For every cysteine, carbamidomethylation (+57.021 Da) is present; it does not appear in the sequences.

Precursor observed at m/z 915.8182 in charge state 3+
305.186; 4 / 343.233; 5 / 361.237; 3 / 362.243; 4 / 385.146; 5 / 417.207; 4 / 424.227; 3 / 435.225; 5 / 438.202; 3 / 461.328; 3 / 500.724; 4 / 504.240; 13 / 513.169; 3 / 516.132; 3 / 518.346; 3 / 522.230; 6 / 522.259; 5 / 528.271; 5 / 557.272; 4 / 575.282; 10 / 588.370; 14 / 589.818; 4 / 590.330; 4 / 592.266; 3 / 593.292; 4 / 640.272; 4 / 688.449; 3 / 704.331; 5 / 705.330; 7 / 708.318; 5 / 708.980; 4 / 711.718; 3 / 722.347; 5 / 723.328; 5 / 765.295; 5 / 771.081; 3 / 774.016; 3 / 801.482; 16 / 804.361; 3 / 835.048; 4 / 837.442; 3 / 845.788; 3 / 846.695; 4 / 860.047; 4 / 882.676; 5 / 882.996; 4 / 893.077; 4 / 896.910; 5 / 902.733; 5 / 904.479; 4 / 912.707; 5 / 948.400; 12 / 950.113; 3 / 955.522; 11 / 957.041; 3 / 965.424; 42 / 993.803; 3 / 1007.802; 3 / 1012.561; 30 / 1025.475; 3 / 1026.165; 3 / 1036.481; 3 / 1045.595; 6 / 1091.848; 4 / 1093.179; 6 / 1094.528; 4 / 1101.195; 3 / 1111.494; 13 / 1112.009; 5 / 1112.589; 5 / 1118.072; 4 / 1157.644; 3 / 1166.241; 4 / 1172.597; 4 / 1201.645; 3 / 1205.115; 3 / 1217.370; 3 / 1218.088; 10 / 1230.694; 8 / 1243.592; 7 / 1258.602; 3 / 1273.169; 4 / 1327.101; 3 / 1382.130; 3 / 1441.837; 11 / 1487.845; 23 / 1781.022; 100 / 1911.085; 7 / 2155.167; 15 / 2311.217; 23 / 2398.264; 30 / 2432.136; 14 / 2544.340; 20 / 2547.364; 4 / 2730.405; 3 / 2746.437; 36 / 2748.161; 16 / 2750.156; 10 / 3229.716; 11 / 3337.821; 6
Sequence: SLFSSAENEPPVPLVGNWRPPQPVK
ID confidence: probable
Alternative assignments: none in contention
Mods: none; Precursor mass error: +1.5 ppm; Bond coverage: 11 of 24; From protein: Carbonic anhydrase 3 (Ca3, P16015); Protein positions: 227-251; Observed mass: 2744.433 Da
Assigned peaks: 343.233: y_3; 417.207: b_4-H2O; 435.225: b_4; 438.202: int. NEPP; 504.240: b_5-H2O; 522.259: b_5; 575.282: b_6-H2O; 589.818: y_10 2+; 593.292: b_6; 704.331: b_7-H2O; 722.347: b_7; 948.400: b_9-NH3; 955.522: y_17 2+; 965.424: b_9; 1012.561: y_18 2+; 1112.589: y_20 2+; 1258.602: b_12; 1273.169: y_23 2+; 1487.845: y_13; 1781.022: y_16; 2311.217: y_21; 2398.264: y_22

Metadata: Organism: Mus musculus. Sample details: material: sperm from caudal epididymis; time: 8 weeks old; multiplexed genotypes: Tmem232 knockout and wild type. Protein cleavage by trypsin. MS used: timsTOF Pro. The software merged each recognised isotope cluster into one peak at charge 1.